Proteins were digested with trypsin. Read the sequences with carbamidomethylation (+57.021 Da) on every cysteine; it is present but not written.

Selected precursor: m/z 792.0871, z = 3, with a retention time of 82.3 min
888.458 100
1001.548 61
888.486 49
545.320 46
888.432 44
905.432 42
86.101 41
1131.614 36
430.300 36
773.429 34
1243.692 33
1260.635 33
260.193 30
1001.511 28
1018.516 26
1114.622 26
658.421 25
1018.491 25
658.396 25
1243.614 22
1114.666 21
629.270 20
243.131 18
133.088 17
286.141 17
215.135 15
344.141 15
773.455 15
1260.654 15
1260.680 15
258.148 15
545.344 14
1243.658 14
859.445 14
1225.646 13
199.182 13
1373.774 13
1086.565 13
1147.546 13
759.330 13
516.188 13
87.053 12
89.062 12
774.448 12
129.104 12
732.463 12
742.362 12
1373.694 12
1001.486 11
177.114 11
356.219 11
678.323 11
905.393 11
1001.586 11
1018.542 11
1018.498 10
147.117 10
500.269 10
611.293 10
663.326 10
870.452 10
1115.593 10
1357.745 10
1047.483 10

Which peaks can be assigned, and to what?
* 260.193 = y2 +LK
* 430.300 = y4 +GI
* 545.320 = y5 +S[Formyl]
* 658.421 = y6 +L
* 773.429 = y7 +D
* 888.458 = y8 +D
* 1001.548 = y9 +I
* 1114.622 = y10 +L
* 1243.692 = y11 +E
* 500.269 = b4
* 663.326 = b5 +Y
* 905.432 = b7 +QN
* 1018.516 = b8 +L
* 1131.614 = b9 +L
* 1260.654 = b10 +E
* 1001.511 = b17++
* 870.452 = y8-H2O
* 1225.646 = y11-H2O
* 177.114 = b3-H2O++
* 1001.486 = b8-NH3
* 1243.614 = b10-NH3
* 243.131 = LE internal
* 344.141 = IDD internal
* 356.219 = LLE internal

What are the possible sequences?
IKEEYQNLLELIDDLS[Formyl]GILK
Est. probability: 90%

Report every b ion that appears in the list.
b4, b5, b7, b8, b9, b10 and b17.

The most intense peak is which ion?
m/z 888.458 is due to y8, that is, the last 8 residues (DDLSGILK), charge 1+.

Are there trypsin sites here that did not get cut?
1 found, after K2.